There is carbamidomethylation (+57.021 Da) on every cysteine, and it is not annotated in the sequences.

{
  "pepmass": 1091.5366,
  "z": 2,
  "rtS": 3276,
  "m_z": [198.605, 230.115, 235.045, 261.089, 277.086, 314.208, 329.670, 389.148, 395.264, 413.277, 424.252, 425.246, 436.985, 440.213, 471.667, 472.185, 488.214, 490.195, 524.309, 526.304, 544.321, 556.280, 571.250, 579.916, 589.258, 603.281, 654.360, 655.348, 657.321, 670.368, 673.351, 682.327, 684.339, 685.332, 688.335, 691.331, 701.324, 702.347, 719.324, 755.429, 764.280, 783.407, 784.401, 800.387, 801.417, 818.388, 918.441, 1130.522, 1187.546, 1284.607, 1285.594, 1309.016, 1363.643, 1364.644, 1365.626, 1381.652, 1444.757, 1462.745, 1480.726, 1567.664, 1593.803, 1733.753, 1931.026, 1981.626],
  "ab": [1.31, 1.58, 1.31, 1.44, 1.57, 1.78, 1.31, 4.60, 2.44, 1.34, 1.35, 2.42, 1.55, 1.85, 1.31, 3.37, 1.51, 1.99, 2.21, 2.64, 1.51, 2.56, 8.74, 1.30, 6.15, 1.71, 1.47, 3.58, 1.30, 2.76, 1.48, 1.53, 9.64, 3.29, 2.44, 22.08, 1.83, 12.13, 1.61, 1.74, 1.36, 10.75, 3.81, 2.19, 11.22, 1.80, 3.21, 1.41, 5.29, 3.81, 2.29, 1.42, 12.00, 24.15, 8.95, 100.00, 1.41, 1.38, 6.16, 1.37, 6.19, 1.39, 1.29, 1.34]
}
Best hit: MEQTVLVPPGPDSFNFFTR (firm, 99%)
Mods: none; Elemental formula: C100H148N24O29S; Share of listed intensity explained: 69%; Cleavages seen: 11 of 18; Precursor neutral mass: 2181.059 Da
Matched peaks: {"internal-QT": 230.115, "b2": 261.089, "internal-TVL": 314.208, "b3": 389.148, "internal-TVLV": 413.277, "b4-H2O": 472.185, "b4": 490.195, "b5-H2O": 571.250, "b5": 589.258, "y12-H2O 2+": 682.327, "y5": 684.339, "y12 2+": 691.331, "b6": 702.347, "b7-H2O": 783.407, "b7": 801.417, "y7": 918.441, "y9": 1130.522, "y10": 1187.546, "y11": 1284.607, "y12-H2O": 1363.643, "y12": 1381.652, "y13": 1480.726, "y14": 1593.803}

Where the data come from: Fragmented using HCD. Source: synthetic peptides.